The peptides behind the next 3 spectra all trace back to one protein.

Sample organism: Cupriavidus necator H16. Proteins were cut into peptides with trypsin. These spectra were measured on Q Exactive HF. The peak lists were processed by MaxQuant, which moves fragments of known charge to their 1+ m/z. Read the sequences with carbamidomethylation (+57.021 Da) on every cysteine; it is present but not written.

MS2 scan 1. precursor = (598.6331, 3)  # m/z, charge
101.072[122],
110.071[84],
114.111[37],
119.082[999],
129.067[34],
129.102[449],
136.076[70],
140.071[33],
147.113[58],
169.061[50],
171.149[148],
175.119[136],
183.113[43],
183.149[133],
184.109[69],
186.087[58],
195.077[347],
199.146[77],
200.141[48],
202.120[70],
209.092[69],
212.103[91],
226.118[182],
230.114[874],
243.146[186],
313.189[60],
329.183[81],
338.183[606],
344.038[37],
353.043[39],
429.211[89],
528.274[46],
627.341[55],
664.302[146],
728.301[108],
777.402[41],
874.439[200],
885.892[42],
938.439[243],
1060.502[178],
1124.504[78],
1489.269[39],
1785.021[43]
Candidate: TQVVNKGEPIQM[+15.9949]DYR [confident, 99%]
Peak annotations: b2 (230.114), y2 (338.183), y7 (938.439), y7-CH4SO (874.439), y9-CH4SO (1060.502), y5-CH4SO (664.302), y1 (175.119), Q immonium (101.072), y5 (728.301), b2-H2O (212.103), internal-NKGE (429.211), b3 (329.183), y9 (1124.504), Y immonium (136.076), a2 (202.120), internal-VVN (313.189)

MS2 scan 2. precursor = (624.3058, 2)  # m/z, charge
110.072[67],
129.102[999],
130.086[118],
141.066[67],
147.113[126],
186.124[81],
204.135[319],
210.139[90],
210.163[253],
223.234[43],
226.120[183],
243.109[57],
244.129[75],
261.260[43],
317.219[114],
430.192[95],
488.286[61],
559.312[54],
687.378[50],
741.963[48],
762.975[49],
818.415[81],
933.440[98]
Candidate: ADKDMQAGNIGK [confident, 99%]
Peak annotations: y1-H2O (129.102), y2 (204.135), y1 (147.113), y1-NH3 (130.086), y3 (317.219), y9 (933.440), b4 (430.192), y2-H2O (186.124), y8 (818.415), y5 (488.286), internal-AGN (243.109), y6 (559.312), y7 (687.378)

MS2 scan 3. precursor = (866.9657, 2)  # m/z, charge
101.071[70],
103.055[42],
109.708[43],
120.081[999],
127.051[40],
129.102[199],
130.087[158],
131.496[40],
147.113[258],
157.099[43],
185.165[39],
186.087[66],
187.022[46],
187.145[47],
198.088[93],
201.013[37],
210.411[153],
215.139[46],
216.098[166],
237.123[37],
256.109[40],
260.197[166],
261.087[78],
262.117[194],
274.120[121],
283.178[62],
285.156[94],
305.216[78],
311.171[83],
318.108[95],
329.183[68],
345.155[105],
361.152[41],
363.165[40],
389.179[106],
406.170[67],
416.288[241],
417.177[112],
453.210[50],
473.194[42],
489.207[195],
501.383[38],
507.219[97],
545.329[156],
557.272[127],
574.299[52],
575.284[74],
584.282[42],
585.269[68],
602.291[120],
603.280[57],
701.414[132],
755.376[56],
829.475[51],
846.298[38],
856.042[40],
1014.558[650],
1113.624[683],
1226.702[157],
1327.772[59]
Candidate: GSFNTIVGQQGVEGVIK [confident, 99%]
Peak annotations: F immonium (120.081), y11 (1113.624), y10 (1014.558), y1 (147.113), y4 (416.288), y1-H2O (129.102), b5-H2O (489.207), internal-FN (262.117), y2 (260.197), internal-NT (216.098), y1-NH3 (130.087), y12 (1226.702), y5 (545.329), y7 (701.414), b3-H2O (274.120), b6-H2O (602.291), internal-FNT-H2O (345.155), b5 (507.219), internal-VGQ (285.156), internal-NT-H2O (198.088), internal-NTI-H2O (311.171), Q immonium (101.071), internal-NTI (329.183), b4 (406.170), internal-GQ (186.087), y13 (1327.772), b6-NH3 (603.280), y8 (829.475), internal-TI-CO (187.145), internal-TI (215.139), internal-VG (157.099), internal-FNT (363.165), b2-H2O (127.051)

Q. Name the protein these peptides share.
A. ABC transporter substrate-binding protein (ttg2D, Q0K680).

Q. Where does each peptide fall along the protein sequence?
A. ADKDMQAGNIGK (48-59), TQVVNKGEPIQMDYR (139-153), GSFNTIVGQQGVEGVIK (179-195).

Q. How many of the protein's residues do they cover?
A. They cover 21% of the protein, 44 of its 209 residues.